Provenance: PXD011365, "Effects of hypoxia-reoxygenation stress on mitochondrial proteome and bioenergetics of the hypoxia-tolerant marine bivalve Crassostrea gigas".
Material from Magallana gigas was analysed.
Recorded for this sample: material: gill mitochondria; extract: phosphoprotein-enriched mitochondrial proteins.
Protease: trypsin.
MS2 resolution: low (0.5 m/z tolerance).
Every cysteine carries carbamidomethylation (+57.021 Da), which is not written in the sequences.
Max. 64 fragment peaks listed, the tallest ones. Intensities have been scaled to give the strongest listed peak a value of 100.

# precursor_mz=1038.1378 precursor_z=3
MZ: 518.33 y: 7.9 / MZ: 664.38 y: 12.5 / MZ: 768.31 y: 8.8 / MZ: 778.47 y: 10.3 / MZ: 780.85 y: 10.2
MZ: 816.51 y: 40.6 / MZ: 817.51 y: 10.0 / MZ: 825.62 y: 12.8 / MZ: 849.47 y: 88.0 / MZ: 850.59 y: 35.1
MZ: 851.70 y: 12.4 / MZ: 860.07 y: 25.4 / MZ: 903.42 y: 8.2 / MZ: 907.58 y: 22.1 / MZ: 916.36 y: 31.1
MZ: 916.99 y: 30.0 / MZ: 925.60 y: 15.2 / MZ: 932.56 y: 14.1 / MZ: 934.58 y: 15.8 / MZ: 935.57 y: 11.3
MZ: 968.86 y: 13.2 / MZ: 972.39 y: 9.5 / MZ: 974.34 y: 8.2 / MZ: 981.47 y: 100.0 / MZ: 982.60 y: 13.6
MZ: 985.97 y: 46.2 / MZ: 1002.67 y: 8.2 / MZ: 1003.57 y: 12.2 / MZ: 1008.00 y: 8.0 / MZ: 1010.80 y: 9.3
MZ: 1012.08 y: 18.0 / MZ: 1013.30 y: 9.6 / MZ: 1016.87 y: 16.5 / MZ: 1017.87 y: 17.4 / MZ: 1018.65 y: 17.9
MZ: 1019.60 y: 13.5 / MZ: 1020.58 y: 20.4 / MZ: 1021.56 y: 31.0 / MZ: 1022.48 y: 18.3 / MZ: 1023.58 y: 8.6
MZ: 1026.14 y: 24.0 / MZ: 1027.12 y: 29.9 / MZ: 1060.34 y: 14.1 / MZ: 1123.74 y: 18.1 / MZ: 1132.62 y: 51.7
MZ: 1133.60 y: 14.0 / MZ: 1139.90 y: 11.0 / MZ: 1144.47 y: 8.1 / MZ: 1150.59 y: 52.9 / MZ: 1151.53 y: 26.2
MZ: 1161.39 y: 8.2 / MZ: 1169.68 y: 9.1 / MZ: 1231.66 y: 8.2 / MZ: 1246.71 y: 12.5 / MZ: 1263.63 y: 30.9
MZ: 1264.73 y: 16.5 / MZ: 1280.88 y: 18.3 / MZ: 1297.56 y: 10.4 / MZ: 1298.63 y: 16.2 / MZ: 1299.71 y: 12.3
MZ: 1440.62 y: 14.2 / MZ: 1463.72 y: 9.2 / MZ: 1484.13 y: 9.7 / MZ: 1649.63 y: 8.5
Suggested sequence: QAIDDDCNQTGQMTASLLDWPQATFASK
Confidence: 90%
Other candidates: none close
Formula: C131H202N36O48S2
Theoretical neutral mass: 3111.3914 Da
Explained intensity: 47%
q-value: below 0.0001
Neutral mass: 3111.392 Da
Stretches of unproven order: Q1-Q9, G11-T14, S16-L17, P21-A23, T24-A26, S27-K28
Ion assignments:
849.47 y8
1150.59 y10
1132.62 b20++
816.51 b15-H2O++
850.59 y8 13C
916.36 b17-H2O++
1263.63 y11
1027.12 y19++
1151.53 y10 13C
860.07 b16-H2O++
1280.88 b23++
1123.74 b20-H2O++
1264.73 y11 13C
925.60 b17++
1440.62 b26++
1060.34 b9
825.62 b15++
1246.71 y11-NH3
780.85 b14-H2O++
1463.72 y13
768.31 y14++
1649.63 b15
1161.39 b10
1144.47 b10-NH3
518.33 y9++